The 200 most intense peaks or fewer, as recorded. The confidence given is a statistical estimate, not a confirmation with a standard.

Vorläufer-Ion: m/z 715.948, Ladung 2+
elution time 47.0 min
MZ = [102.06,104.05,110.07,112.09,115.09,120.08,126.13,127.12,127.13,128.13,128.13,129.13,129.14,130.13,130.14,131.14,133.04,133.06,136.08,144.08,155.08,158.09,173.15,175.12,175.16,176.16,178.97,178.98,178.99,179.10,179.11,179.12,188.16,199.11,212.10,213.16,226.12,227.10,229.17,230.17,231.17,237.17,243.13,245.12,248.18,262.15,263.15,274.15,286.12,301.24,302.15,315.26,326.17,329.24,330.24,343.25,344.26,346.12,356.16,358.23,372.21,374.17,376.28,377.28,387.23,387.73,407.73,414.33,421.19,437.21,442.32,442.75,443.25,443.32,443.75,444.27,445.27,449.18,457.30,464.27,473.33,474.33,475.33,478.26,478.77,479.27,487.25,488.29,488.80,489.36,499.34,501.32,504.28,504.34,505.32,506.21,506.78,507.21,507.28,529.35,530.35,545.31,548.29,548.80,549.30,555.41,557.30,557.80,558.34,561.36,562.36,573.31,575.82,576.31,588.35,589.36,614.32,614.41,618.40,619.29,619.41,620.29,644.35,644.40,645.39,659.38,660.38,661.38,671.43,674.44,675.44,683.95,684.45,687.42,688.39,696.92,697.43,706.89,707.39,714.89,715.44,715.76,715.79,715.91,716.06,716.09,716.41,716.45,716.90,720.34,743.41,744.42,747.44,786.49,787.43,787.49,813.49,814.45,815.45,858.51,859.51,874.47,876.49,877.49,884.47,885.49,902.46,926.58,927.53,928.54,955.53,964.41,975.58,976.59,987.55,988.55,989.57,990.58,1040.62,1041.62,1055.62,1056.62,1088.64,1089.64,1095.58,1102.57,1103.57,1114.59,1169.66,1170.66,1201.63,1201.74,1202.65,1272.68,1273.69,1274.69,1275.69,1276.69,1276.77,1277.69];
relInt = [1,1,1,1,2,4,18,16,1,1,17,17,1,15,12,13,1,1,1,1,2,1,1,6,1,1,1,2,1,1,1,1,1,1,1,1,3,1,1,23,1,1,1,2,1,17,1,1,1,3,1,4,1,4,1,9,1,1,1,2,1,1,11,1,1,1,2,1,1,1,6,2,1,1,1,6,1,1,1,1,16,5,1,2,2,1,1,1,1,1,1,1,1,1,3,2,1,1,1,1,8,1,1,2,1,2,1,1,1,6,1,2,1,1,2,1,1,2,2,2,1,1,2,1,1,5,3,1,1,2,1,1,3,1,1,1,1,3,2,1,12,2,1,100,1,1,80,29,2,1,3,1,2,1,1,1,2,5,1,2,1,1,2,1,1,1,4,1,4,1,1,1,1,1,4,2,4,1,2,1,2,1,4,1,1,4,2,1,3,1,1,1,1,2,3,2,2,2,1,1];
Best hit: [TMT6plex]-IVLEELEK[TMT6plex]
Reliability: very strong
PTMs: a TMT 6/10/11-plex tag on the N-terminus and a TMT 6/10/11-plex tag on K8
Molecular formula: C60[13C]8H117N11[15N]2O19
Calculated mass: 1429.8798 Da
Bonds covered: 7 of 7
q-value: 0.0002
From protein: Thymidylate kinase (tmk, A0ABX6NF78)
Measured neutral mass: 1429.881 Da
Peak labels: imm. E (102.06), reporter ion (126.13), reporter ion (127.12), reporter ion (127.13), reporter ion (128.13), reporter ion (128.13), reporter ion (129.13), reporter ion (129.14), reporter ion (130.13), reporter ion (130.14), reporter ion (131.14), cleaved tag (230.17), cleaved tag 13C (231.17), a1 (315.26), b1 (343.25), b1 13C (344.26), y1 (376.28), y1 13C (377.28), a2 (414.33), b2 (442.32), b2 13C (443.32), y2-NH3 (488.29), y2 (505.32), b3 (555.41), y3 (618.40), y3 13C (619.41), b4 (684.45), y4 (747.44), b5 (813.49), y5 (876.49), y5 13C (877.49), b6 (926.58), y6 (989.57), y6 13C (990.58), b7 (1055.62), b7 13C (1056.62), y7 (1088.64), y7 13C (1089.64)
Likely also present: [TMT6plex]-VDEAVALLESR (2+), giving y1 (175.12), y2 (262.15), b2 (444.27), y4 (504.28), b3 (573.31), b4 (644.35), b5 (743.41), b6 (814.45), y8 (858.51), b7 (927.53), y9 (987.55), b8 (1040.62), y10 (1102.57), b9 (1169.66)

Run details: Sample origin: Oceanidesulfovibrio marinus. Sample details: run type: fraction series; strain: CS1; material: cells. For digestion, trypsin was used. Spectra were recorded on Q Exactive Plus using HCD fragmentation.